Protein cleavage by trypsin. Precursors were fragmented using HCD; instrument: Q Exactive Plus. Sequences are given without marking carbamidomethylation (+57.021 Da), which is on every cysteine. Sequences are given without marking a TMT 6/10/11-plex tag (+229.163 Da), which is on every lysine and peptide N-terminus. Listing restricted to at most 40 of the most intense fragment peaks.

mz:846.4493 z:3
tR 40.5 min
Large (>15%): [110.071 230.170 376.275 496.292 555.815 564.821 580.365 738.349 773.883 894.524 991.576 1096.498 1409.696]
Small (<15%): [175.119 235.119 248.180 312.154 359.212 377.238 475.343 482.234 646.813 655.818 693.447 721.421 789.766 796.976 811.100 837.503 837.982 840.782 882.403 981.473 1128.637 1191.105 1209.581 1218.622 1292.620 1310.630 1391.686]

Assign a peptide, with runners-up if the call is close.
EYTDGSVDITVHPGGSLGFK - 99%

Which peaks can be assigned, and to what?
110.071 is imm(H), 230.170 is cleaved tag, 235.119 is int. HP, 359.212 is b1, 376.275 is y1, 496.292 is y8²⁺, 555.815 is y9-H2O²⁺, 564.821 is y9²⁺, 580.365 is y3, 693.447 is y4, 721.421 is y12²⁺, 738.349 is b4, 773.883 is b12²⁺, 837.503 is y6, 882.403 is b6, 894.524 is y7, 981.473 is b7, 991.576 is y8, 1096.498 is b8, 1128.637 is y9, 1209.581 is b9, 1292.620 is b10-H2O, 1310.630 is b10, 1391.686 is b11-H2O, 1409.696 is b11

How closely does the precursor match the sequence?
A theoretical m/z of 846.4478 puts the error at +1.8 ppm.

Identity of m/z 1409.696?
The ion b11 gives the peak at m/z 1409.696; it corresponds to the first 11 residues (EYTDGSVDITV), charge 1+.